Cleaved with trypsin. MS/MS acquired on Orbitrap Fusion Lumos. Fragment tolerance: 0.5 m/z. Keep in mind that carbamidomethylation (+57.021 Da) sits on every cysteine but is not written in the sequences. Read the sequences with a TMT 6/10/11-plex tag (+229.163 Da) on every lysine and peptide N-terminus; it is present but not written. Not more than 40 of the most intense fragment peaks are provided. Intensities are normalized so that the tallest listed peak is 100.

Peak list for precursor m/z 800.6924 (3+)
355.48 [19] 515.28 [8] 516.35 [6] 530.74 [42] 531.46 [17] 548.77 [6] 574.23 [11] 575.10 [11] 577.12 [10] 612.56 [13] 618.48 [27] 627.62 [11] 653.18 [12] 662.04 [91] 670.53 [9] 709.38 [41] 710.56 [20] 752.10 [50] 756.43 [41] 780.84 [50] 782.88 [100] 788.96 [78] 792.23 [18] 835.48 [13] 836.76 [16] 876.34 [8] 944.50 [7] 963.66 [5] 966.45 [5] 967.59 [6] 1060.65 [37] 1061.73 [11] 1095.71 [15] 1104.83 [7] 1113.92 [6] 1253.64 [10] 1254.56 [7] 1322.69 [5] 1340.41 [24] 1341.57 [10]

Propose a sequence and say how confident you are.
#1 EAFEEMEGTSPSS(ph)PPPSGVR 0.90
#2 EAFEEMEGTSPS(ph)SPPPSGVR 0.10

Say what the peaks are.
| m/z | ion |
|---|---|
| 662.04 | b(10)-H2O 2+ |
| 530.74 | y(10) 2+ |
| 709.38 | y(7) |
| 1060.65 | y(10) |
| 1340.41 | b(10) |
| 710.56 | y(7) isotope |
| 355.48 | y(7) 2+ |
| 1095.71 | b(7) |
| 835.48 | b(5) |
| 612.56 | y(6) |
| 653.18 | y(13) 2+ |
| 574.23 | y(11) 2+ |
| 627.62 | b(9) 2+ |
| 1061.73 | y(10) isotope |
| 577.12 | b(8) 2+ or b(3) |
| 1341.57 | b(10) isotope |
| 1253.64 | b(9) |
| 515.28 | y(5) |
| 876.34 | y(8) |
| 1104.83 | b(19)-H2O 2+ |
| 1254.56 | b(9) isotope |
| 1113.92 | b(19) 2+ |
| 963.66 | y(9) |
| 1322.69 | b(10)-H2O |
| 966.45 | b(6) |